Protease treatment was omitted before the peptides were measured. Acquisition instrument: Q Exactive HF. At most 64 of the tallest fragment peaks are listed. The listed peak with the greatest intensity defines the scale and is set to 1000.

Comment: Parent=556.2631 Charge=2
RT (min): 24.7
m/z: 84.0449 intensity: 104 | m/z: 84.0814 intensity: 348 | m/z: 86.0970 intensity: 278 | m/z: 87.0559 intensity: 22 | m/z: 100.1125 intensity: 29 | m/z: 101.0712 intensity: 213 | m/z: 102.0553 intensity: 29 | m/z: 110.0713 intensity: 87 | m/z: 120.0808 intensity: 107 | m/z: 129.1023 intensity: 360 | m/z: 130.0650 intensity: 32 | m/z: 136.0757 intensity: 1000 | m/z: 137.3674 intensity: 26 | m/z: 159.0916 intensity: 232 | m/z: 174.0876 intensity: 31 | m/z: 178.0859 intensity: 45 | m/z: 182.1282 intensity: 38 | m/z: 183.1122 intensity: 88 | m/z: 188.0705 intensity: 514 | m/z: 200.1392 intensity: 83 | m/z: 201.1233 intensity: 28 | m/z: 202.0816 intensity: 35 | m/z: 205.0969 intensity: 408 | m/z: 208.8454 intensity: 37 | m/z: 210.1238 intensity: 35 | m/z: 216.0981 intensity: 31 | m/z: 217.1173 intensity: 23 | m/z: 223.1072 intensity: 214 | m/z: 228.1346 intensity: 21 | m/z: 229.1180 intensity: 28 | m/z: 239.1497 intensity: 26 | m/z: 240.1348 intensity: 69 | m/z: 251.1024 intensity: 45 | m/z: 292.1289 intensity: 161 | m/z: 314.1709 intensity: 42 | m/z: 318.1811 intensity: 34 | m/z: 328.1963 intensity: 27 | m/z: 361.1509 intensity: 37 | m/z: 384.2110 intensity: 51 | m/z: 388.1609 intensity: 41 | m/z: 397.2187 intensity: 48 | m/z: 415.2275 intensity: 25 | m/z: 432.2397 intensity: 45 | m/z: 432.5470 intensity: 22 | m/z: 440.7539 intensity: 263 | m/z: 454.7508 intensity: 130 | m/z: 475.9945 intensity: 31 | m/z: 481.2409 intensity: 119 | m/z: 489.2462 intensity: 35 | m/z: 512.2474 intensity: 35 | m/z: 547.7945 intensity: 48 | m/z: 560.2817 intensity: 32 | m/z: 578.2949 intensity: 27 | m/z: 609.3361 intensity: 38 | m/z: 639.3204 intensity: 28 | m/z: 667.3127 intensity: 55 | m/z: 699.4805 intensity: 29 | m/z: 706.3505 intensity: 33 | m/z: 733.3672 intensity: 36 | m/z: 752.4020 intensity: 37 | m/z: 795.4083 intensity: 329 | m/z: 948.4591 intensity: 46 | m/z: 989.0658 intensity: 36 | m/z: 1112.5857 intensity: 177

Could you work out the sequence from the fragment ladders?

A precursor at m/z 556.2631 with charge 2+ means a neutral mass of 1110.512 Da.

y series, reading in from the C-terminus, initial value water plus a proton (19.018):
y1 205.0969: +186.0791 = W
y2 292.1289: +87.0320 = S
y(n) 733.3672: +441.2383 = a gap of unknown composition
y(n) 948.4591: +215.0919 = a mass that would fit N + T, or Q + S
How far from the last y ion to MH+? 163.06 = Y

b ladder, read from the N-terminal end, beginning with a proton (1.007):
b2 251.1024: +250.0951 = a mass that would fit C + F, or S + Y
b(n) 578.2949: +327.1925 = a gap of unknown composition
b(n) 706.3505: +128.0556 = Q
Final b -> MH+ less water: 387.16 = a gap of unknown composition

The complement of y 948.4591 lies 87.04 from b 251.1024: S
The complement of y 733.3672 lies 128.06 from b 251.1024: Q
The complement of y 733.3672 lies 199.14 from b 578.2949: a mass that would fit A + K
The complement of y 292.1289 lies 114.05 from b 706.3505: N

Reading, N- to C-terminus: YSQ{199.14}QNSW (unresolved stretches are given as masses).

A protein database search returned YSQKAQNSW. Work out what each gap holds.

KA accounts for the 199.14 gap (calc. 199.132).
Calculated mass 1110.509 Da; observed 1110.512 Da.

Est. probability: 99%
Fragment ions: [(84.04, "imm(Q-17)"), (84.08, "imm(K-17)"), (87.06, "imm(N)"), (101.07, "imm(Q)"), (136.08, "imm(Y)"), (159.09, "imm(W)"), (205.10, "y1"), (223.11, "a2"), (251.10, "b2"), (292.13, "y2"), (328.20, "QKA internal"), (361.15, "b3-18"), (388.16, "y3-18"), (415.23, "SQKA internal"), (489.25, "b4-18"), (560.28, "b5-18"), (578.29, "b5"), (706.35, "b6"), (733.37, "y6"), (948.46, "y8")]